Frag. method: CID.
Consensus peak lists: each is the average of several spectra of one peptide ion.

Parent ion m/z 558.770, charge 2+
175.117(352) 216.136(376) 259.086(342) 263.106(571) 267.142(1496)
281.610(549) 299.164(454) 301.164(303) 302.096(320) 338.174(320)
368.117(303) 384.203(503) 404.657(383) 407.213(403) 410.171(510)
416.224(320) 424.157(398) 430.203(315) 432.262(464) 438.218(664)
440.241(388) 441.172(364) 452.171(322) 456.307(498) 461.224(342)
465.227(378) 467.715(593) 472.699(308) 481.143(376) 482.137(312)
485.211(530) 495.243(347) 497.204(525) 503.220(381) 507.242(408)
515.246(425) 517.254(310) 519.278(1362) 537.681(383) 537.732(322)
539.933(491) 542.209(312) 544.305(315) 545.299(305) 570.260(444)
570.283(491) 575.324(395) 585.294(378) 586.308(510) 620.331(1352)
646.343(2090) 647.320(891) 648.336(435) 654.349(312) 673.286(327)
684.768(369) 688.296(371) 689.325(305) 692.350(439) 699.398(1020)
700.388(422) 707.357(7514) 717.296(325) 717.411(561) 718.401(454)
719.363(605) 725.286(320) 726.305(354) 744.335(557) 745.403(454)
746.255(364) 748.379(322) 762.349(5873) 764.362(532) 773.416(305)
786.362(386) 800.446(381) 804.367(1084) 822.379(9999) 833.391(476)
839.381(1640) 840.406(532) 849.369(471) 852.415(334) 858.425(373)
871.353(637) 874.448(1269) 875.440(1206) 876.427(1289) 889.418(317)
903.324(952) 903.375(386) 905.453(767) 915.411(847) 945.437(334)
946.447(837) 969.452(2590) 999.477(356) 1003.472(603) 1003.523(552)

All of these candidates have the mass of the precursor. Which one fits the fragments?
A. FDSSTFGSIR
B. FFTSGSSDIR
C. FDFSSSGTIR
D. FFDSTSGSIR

Answer: D

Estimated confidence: 99%
Interpreted peaks:
y1	175.117
a2	267.142
b3	410.171
y4	432.262
y9++	485.211
b4	497.204
y5	519.278
y6	620.331
y7-H2O	689.325
y7	707.357
y8-H2O	804.367
y8	822.379
y9	969.452